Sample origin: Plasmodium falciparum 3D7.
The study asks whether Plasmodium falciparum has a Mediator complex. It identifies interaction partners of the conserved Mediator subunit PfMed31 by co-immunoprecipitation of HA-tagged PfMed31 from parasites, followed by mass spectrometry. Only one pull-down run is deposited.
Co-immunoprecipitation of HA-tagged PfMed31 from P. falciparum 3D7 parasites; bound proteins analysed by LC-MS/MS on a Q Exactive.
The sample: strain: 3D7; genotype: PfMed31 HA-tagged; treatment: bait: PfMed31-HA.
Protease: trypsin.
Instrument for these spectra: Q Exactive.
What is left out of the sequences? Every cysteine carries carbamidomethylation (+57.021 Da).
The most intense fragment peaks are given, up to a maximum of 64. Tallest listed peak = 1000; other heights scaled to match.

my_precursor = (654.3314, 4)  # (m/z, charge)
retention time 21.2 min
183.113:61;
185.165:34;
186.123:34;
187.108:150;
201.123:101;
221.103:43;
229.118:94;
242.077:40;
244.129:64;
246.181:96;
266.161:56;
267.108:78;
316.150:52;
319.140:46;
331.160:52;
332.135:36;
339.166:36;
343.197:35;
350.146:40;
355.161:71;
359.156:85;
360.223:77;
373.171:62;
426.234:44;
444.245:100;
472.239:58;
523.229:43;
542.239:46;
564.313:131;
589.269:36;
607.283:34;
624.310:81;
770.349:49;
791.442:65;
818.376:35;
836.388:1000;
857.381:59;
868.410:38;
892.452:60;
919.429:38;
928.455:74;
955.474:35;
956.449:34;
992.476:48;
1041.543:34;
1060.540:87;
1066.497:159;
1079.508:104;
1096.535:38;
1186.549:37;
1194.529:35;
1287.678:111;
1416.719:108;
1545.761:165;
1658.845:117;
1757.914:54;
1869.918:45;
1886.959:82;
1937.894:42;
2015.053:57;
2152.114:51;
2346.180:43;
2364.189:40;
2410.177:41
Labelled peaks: 246.181 (y2), 360.223 (y3), 564.313 (y5), 791.442 (y7), 1060.540 (y10), 1287.678 (y12), 1416.719 (y13), 1545.761 (y14), 1658.845 (y15), 1757.914 (y16), 1886.959 (y17), 2015.053 (y18), 2152.114 (y19), 187.108 (b2), 316.150 (b3), 857.381 (b7), 956.449 (b8), 1937.894 (b17), 343.197 (y3-NH3), 1869.918 (y17-NH3), 2364.189 (y21-CH4SO), 2410.177 (y21-H2O), 892.452 (b8-CH4SO), 928.455 (a8), 319.140 (internal GFN), 542.239 (internal EM(+15.99)HK)
Best hit: SVEM(+15.99)HKEVLEEARPGDNIGFNVK 98%
Mods: oxidation on M4 | Chemical formula: C112H180N32O38S | Matched intensity: 38% | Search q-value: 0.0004 | Source protein: Elongation factor 1-alpha (PF3D7_1357000, Q8I0P6) | Organism: Plasmodium falciparum | Precursor neutral mass: 2613.296 Da